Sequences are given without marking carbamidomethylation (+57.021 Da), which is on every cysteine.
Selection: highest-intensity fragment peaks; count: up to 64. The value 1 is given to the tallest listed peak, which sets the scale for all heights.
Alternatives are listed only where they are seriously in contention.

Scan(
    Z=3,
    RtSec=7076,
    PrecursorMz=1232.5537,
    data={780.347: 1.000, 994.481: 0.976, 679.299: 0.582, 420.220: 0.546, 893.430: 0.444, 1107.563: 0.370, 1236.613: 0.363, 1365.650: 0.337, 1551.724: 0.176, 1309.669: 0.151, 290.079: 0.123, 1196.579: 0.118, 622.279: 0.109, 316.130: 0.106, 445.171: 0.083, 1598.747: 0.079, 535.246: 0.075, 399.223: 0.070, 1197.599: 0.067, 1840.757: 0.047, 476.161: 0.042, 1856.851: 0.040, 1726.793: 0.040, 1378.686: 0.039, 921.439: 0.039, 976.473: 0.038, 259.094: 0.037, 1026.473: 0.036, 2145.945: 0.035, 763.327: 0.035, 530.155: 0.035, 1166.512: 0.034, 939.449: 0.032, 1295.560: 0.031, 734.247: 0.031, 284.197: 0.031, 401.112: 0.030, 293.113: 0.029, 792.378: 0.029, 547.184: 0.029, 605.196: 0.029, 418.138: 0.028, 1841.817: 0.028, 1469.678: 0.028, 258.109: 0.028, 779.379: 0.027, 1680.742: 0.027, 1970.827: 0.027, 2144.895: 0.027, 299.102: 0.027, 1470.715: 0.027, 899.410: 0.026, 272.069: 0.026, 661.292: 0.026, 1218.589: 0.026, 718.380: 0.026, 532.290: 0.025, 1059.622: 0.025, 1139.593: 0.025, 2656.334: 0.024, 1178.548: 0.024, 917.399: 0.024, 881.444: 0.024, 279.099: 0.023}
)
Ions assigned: 258.11 -> internal EQ | 259.09 -> internal EE | 272.07 -> internal CE-H2O | 279.10 -> internal DY | 284.20 -> b3 | 290.08 -> internal CE | 293.11 -> internal YE | 316.13 -> internal EW | 399.22 -> b4 | 418.14 -> internal CEQ | 420.22 -> y4 | 445.17 -> internal EWE | 476.16 -> internal CEW | 535.25 -> y5 | 547.18 -> internal CEQE | 622.28 -> y6 | 661.29 -> y7-H2O | 679.30 -> y7 | 763.33 -> y8-NH3 | 780.35 -> y8 | 792.38 -> b7 | 893.43 -> y9 | 921.44 -> b8-H2O | 939.45 -> b8 | 976.47 -> y10-H2O | 994.48 -> y10 | 1107.56 -> y11 | 1196.58 -> b10 | 1218.59 -> y12-H2O | 1236.61 -> y12 | 1309.67 -> b11 | 1365.65 -> y13 | 1469.68 -> b12 | 1551.72 -> y14 | 1598.75 -> b13 | 1726.79 -> b14 | 2144.90 -> b17
Candidate peptides:
- GLIDYETFKELCEQECEWEEITITGSDGSTR | 0.99
Modifications: only the fixed ones
Chemical formula: C157H239N39O60S2
Monoisotopic mass: 3694.6291 Da
Mass error: +2.8 ppm
Intensity explained: 88%
Backbone bonds with an ion: 20 of 30

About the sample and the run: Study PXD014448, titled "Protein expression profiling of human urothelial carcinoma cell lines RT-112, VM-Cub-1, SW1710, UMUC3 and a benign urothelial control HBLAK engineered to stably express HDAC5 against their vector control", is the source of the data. Sample organism: Homo sapiens. The sample: strain: VM-CUB-1; material: cultured cells; genotype: empty vector control; health: urothelial carcinoma; medium: DMEM GlutaMAX with 10% fetal calf serum. Digestion protease: trypsin. Spectra were recorded on Q Exactive using HCD fragmentation.